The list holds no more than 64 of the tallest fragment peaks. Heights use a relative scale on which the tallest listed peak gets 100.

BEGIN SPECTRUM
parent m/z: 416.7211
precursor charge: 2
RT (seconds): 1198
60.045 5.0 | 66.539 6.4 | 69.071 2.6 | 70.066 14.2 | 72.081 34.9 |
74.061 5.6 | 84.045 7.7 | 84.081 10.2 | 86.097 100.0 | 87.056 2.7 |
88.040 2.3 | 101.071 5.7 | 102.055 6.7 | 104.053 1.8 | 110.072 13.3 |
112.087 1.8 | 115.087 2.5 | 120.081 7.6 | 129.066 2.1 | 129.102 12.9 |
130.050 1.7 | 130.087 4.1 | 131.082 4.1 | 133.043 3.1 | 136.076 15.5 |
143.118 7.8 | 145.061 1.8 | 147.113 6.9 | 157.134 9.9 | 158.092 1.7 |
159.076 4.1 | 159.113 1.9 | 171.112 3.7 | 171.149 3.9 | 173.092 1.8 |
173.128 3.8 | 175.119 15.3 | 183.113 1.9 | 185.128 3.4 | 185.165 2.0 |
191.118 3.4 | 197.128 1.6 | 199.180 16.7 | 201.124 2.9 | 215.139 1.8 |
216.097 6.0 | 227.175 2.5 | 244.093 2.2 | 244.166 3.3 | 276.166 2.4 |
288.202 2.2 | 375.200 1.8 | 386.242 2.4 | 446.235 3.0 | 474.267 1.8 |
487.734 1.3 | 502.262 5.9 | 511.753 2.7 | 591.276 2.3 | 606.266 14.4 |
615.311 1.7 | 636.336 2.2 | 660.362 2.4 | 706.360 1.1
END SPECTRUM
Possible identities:
1) LIC[+57.0215]AAER (confidence 0.45)
2) another sequence or form (confidence 0.55)
Annotation: 175.119 y1, 375.200 y3, 446.235 y4, 606.266 y5, 227.175 b2, 158.092 y1-NH3, 199.180 a2, 84.045 immonium E-H2O, 86.097 immonium L/I, 102.055 immonium E, 112.087 immonium R-NH3, 133.043 immonium C(cam)

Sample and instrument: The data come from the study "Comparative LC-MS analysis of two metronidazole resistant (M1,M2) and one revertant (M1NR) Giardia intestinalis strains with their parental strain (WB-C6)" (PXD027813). organism=Giardia lamblia ATCC 50803. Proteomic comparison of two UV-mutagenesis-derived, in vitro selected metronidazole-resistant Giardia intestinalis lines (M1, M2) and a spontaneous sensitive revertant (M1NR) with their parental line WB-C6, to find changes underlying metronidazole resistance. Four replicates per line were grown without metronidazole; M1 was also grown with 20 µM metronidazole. Sample conditions: material: trophozoite cells; medium: TYI-S-33; strain: WB-C6; genotype: parental, metronidazole sensitive. The protease here was trypsin. Spectra were acquired by HCD fragmentation; the instrument was Q Exactive Plus.